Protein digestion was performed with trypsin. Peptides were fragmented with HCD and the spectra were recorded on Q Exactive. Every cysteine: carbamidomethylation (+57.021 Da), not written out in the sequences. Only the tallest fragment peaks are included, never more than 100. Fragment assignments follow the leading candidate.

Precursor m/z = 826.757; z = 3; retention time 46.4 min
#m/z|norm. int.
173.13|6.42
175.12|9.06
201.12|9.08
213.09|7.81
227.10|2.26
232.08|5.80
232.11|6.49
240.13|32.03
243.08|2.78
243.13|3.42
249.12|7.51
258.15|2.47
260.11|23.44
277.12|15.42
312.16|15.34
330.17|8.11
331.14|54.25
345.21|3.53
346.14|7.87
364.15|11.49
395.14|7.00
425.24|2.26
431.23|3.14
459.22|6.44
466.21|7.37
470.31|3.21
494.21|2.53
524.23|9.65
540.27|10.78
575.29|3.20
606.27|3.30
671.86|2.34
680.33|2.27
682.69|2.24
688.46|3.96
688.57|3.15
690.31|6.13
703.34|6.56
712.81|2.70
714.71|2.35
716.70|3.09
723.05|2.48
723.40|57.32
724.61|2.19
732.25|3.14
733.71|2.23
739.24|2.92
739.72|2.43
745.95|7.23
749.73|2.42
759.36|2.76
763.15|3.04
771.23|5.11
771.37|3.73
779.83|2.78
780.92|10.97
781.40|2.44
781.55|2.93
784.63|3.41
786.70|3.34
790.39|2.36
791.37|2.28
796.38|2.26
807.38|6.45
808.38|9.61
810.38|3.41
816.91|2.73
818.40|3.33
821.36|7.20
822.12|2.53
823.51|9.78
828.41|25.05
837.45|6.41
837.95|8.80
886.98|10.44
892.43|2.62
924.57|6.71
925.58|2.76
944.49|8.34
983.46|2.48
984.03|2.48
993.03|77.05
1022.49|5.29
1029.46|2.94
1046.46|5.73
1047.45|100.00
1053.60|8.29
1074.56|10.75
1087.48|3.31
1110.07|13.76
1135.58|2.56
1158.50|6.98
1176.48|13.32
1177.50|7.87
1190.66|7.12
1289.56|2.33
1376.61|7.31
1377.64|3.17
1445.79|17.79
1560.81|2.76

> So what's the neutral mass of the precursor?
(m/z − 1.00728) × 3 = 2477.249 Da.

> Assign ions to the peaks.
y1+ (175.12), y4+ (470.31), y7+ (823.51), y8+ (924.57), y9+ (1053.60), y10+ (1190.66), y13+ (1445.79), y13++ (723.40), y14+ (1560.81), y14++ (780.92), y15++ (837.45), y16++ (886.98), y17++ (944.49), y18++ (993.03), y19++ (1074.56), y19+++ (716.70), y20++ (1110.07), b2+ (260.11), b3+ (331.14), b4+ (494.21), y18-H2O++ (984.03), a2+ (232.11), a4+ (466.21), PDV internal (312.16), CAY internal (395.14), PDVI internal (425.24), PDVID internal (540.27), y15++ isotope (837.95)

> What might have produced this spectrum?
VCAYPDVIDPSAHETPKQPVVR
Confidence: confident, 99%